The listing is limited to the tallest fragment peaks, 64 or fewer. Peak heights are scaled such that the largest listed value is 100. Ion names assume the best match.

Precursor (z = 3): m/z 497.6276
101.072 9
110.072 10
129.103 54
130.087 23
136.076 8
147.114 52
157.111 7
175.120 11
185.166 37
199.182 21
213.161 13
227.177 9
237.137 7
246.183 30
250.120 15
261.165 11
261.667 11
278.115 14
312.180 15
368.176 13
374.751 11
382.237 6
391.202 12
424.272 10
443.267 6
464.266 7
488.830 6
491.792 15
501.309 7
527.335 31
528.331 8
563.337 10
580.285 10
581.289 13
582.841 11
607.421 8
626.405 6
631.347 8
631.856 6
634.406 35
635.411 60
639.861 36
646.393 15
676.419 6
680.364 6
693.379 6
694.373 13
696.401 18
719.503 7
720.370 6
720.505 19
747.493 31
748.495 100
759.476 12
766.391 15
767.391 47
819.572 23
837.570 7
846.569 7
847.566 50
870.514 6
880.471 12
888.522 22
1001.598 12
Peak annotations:
* 147.114 = y1 +K
* 646.393 = y6
* 759.476 = y7 +I
* 888.522 = y8 +E
* 1001.598 = y9 +I
* 501.309 = y9^2
* 582.841 = y10^2 +Y
* 639.861 = y11^2 +N
* 696.401 = y12^2 +L
* 213.161 = b2 +VL
* 129.103 = y1-H2O
* 130.087 = y1-NH3
* 443.267 = y4-H2O
* 870.514 = y8-H2O
* 631.347 = y11-NH3^2
* 185.166 = a2
* 391.202 = int(LNY)
* 136.076 = Imm-Y
Likeliest peptide: VLNYIEIGKKEGK (0.99)
Calculated mass: 1489.8504 Da | Mass error: +7.1 ppm | Source protein: L-glutamate gamma-semialdehyde dehydrogenase (DEACI_1914, A0A8S0X513) | Protein's organism: Acididesulfobacillus acetoxydans | Precursor neutral mass: 1489.861 Da | Order taken from the database: G8-G12

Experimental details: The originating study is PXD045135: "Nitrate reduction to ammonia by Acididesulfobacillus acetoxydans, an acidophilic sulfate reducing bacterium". Biological source: Acididesulfobacillus acetoxydans. Sample details: strain: DSM 29876; material: cells; medium: anoxic basal medium with glycerol and yeast extract; time: mid-exponential phase; treatment: nitrate as electron acceptor (20 mM nitrate). The peptides come from proteins digested with trypsin. MS instrument: Orbitrap Exploris 480 | fragmentation: HCD.